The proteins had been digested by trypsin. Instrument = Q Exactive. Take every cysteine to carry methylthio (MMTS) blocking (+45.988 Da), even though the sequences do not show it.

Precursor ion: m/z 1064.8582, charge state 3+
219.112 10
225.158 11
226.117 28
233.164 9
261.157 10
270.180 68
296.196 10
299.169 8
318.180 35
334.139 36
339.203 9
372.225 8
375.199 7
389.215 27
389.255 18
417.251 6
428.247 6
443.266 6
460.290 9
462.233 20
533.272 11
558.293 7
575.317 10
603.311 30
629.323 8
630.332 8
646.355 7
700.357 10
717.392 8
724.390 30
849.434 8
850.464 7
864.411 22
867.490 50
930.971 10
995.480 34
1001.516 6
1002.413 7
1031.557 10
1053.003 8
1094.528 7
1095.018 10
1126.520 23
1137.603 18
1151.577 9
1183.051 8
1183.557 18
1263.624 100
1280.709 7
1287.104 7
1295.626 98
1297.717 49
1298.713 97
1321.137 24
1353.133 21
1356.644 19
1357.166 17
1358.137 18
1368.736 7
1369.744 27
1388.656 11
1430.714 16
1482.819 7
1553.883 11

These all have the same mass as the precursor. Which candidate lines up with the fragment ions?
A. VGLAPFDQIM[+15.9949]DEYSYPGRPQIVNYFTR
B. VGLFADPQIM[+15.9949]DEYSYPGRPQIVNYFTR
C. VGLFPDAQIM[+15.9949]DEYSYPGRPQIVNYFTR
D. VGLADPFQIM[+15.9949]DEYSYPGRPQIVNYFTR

Chosen: B (VGLFADPQIM[+15.9949]DEYSYPGRPQIVNYFTR). Count of matched b and y ions: 10 for A, 15 for B, 13 for C and 10 for D.

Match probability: 0.99
Explained peaks:
  1263.624 y(21)-CH4SO++
  1295.626 y(21)++
  270.180 b(3)+
  334.139 int. FAD
  318.180 int. GLF
  995.480 y(16)++
  603.311 b(6)+
  724.390 y(12)++
  389.215 int. GLFA
  1321.137 y(22)-CH4SO++
  1126.520 y(18)++
  1353.133 y(22)++
  1356.644 y(23)-CH4SO++
  389.255 a(4)+
  1137.603 y(9)+
  1183.557 y(19)++ isotope
  1388.656 y(23)++
  575.317 a(6)+
  700.357 b(7)+
  930.971 y(15)++
  339.203 int. PQI
  1183.051 y(19)++
  1053.003 y(17)++
  849.434 y(14)++
  1287.104 y(21)-NH3++
  1094.528 y(18)-CH4SO++
  417.251 b(4)+